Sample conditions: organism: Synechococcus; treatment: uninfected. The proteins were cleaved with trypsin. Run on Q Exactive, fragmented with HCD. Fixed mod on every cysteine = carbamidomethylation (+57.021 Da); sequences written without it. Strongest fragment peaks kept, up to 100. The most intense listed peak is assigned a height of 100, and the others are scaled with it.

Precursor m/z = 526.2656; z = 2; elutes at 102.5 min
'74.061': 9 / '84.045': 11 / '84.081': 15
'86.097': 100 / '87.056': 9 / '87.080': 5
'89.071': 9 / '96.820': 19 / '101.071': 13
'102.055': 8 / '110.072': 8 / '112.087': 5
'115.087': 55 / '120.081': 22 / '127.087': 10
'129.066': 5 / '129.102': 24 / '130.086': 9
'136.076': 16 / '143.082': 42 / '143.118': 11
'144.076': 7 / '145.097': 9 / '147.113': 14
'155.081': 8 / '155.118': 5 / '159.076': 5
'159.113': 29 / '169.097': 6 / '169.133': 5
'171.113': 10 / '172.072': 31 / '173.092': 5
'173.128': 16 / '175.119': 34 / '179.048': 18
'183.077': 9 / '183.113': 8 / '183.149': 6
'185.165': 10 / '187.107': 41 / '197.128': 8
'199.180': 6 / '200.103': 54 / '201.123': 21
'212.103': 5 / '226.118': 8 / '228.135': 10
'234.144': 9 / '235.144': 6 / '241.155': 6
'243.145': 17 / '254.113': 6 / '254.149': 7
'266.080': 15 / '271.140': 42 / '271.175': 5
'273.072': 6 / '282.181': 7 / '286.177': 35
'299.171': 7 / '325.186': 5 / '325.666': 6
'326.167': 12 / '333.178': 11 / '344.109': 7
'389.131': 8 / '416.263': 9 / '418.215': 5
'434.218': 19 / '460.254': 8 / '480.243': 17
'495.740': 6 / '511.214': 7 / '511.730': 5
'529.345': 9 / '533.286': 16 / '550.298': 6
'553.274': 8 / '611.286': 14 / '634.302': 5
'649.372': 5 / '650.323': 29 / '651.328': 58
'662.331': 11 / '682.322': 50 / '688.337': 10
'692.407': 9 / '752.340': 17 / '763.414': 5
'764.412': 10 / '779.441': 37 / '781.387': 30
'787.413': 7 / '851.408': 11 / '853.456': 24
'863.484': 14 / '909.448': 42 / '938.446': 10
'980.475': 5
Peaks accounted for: y1 = 147.113; y3 = 333.178; y4 = 480.243; y5 = 611.286; y6 = 682.322; y7 = 781.387; y9 = 909.448; b2 = 143.082; b3 = 200.103; b4 = 271.140; y1-H2O = 129.102; y1-NH3 = 130.086; a2 = 115.087; a4 = 243.145; GAV internal = 228.135; AGAV internal = 299.171; imm. E-H2O = 84.045; imm. K-NH3 = 84.081; imm. E = 102.055; imm. F = 120.081
Suggested sequence: AAGAVAMFGEK
Reliability: confident, 99%
Other contenders: none
Modified residues: none; Error: -0.2 ppm; Matched intensity: 32%; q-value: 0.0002; Observed mass: 1050.517 Da